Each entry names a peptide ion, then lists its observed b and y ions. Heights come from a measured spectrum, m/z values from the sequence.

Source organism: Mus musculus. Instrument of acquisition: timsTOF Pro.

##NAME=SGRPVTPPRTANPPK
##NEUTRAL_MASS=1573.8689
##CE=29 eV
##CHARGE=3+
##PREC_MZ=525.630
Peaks
301.162 = 1115 <b3>,
341.218 = 2086 <y3>,
348.195 = 1771 <b7 2+>,
497.283 = 1829 <b5>,
525.296 = 1371 <b10 2+>,
526.298 = 1143 <y5>,
560.815 = 2830 <b11 2+>,
598.331 = 1343 <b6>,
617.836 = 10000 <b12 2+>,
627.346 = 1771 <y6>,
637.864 = 1458 <y12 2+>,
666.363 = 1515 <b13 2+>,
977.553 = 1057 <y9>,
1078.600 = 2000 <y10>
END

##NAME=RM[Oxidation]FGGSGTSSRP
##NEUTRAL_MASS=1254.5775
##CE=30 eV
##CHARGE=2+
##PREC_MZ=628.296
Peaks
359.204 = 6943 <y3>,
446.236 = 4587 <y4>,
451.212 = 10000 <b3>,
604.305 = 7881 <y6>,
709.309 = 1177 <b7>,
748.358 = 2942 <y8>,
805.380 = 8823 <y9>,
897.388 = 7646 <b9>,
952.448 = 7646 <y10>,
984.420 = 4119 <b10>
END

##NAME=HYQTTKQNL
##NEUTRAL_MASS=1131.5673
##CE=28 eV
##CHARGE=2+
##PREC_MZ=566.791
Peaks
301.130 = 3447 <b2>,
374.203 = 6553 <y3>,
429.188 = 5518 <b3>,
530.236 = 8159 <b4>,
603.346 = 7012 <y5>,
631.283 = 8047 <b5>,
704.394 = 3794 <y6>,
759.378 = 8276 <b6>,
832.452 = 8047 <y7>,
887.437 = 10000 <b7>,
995.516 = 4023 <y8>,
1001.480 = 2874 <b8>
END

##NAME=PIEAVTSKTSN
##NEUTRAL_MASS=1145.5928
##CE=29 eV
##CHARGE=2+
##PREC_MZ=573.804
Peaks
340.187 = 10000 <b3>,
411.224 = 6416 <b4>,
449.235 = 5972 <y4>,
510.292 = 5371 <b5>,
536.267 = 3730 <y5>,
611.340 = 7314 <b6>,
637.315 = 8506 <y6>,
736.384 = 8208 <y7>,
807.421 = 7163 <y8>,
936.463 = 5972 <y9>
END

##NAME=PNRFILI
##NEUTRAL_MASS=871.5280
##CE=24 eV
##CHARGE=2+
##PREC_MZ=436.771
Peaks
358.270 = 2917 <y3>,
368.204 = 5742 <b3>,
515.273 = 2776 <b4>,
628.357 = 10000 <b5>,
661.440 = 3779 <y5>,
741.441 = 4497 <b6>,
775.482 = 2537 <y6>
END

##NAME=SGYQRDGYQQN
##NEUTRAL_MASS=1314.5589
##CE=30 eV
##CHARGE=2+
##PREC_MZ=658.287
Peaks
389.178 = 2747 <y3>,
436.183 = 6924 <b4>,
552.241 = 4285 <y4>,
592.284 = 7363 <b5>,
609.263 = 3625 <y5>,
707.311 = 5605 <b6>,
724.290 = 3955 <y6>,
764.332 = 3845 <b7>,
880.391 = 9668 <y7>,
927.396 = 10000 <b8>,
1008.449 = 5493 <y8>,
1055.454 = 7144 <b9>
END

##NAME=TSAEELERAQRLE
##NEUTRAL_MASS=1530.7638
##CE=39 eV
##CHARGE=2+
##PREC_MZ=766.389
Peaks
417.246 = 5396 <y3>,
518.209 = 8877 <b5>,
545.304 = 6294 <y4>,
616.341 = 10000 <y5>,
631.293 = 4944 <b6>,
772.442 = 9551 <y6>,
901.485 = 5396 <y7>,
916.437 = 1011 <b8>,
1014.569 = 4719 <y8>
END

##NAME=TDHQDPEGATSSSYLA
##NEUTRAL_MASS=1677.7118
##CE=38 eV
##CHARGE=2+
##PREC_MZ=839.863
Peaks
366.202 = 4897 <y3>,
482.199 = 4185 <b4>,
597.226 = 5103 <b5>,
694.279 = 10000 <b6>,
823.322 = 5103 <b7>,
880.343 = 7041 <b8>,
951.380 = 6938 <b9>,
1052.428 = 4185 <b10>
END

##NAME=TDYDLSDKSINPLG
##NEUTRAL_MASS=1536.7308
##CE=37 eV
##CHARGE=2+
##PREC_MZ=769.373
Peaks
380.145 = 3130 <b3>,
400.219 = 10000 <y4>,
495.172 = 9653 <b4>,
600.335 = 6694 <y6>,
608.256 = 782 <b5>,
695.288 = 4260 <b6>,
728.430 = 3479 <y7>,
810.315 = 5303 <b7>,
843.457 = 2869 <y8>,
930.489 = 1652 <y9>,
938.410 = 2610 <b8>,
1025.442 = 4956 <b9>,
1043.573 = 4175 <y10>
END

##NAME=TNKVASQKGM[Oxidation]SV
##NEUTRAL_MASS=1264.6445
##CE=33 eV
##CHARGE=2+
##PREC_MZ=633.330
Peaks
344.193 = 2316 <b3>,
443.261 = 6313 <b4>,
514.298 = 7158 <b5>,
537.270 = 4316 <y5>,
601.330 = 10000 <b6>,
665.329 = 2106 <y6>,
729.389 = 4631 <b7>,
752.361 = 3052 <y7>,
823.398 = 6841 <y8>,
857.484 = 2106 <b8>,
914.505 = 5156 <b9>,
922.466 = 5894 <y9>,
1050.561 = 5894 <y10>
END

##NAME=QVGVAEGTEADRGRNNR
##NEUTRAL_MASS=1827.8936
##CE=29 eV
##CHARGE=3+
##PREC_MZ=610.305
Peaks
386.718 = 3062 <y6 2+>,
479.750 = 3147 <y8 2+>,
544.271 = 2844 <y9 2+>,
616.327 = 991 <y5>,
623.306 = 3665 <y11 2+>,
687.827 = 1853 <y12 2+>,
723.346 = 4094 <y13 2+>,
772.428 = 2500 <y6>,
772.880 = 3362 <y14 2+>,
801.391 = 10000 <y15 2+>,
827.898 = 2759 <b16 2+>,
850.925 = 2585 <y16 2+>,
1057.480 = 1681 <b11>
END

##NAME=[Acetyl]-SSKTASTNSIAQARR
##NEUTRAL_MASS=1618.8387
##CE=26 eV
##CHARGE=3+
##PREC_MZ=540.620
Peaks
446.225 = 2255 <b4>,
458.260 = 4167 <y8 2+>,
508.783 = 3040 <y9 2+>,
530.316 = 2942 <y4>,
552.299 = 4902 <y10 2+>,
587.818 = 6372 <y11 2+>,
601.353 = 4656 <y5>,
638.342 = 10000 <y12 2+>,
702.389 = 1666 <y13 2+>,
745.905 = 3726 <y14 2+>,
801.469 = 2059 <y7>
END

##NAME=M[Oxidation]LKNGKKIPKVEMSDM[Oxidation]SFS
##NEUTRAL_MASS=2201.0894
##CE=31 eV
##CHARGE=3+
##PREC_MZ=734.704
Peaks
408.742 = 6045 <b7 2+>,
465.284 = 10000 <b8 2+>,
627.392 = 8486 <b11 2+>,
688.381 = 4651 <b6>,
689.245 = 5117 <y6>,
691.913 = 7207 <b12 2+>,
757.433 = 9185 <b13 2+>,
820.285 = 8374 <y7>,
931.980 = 9536 <b16 2+>,
971.492 = 7441 <y17 2+>,
975.496 = 9302 <b17 2+>
END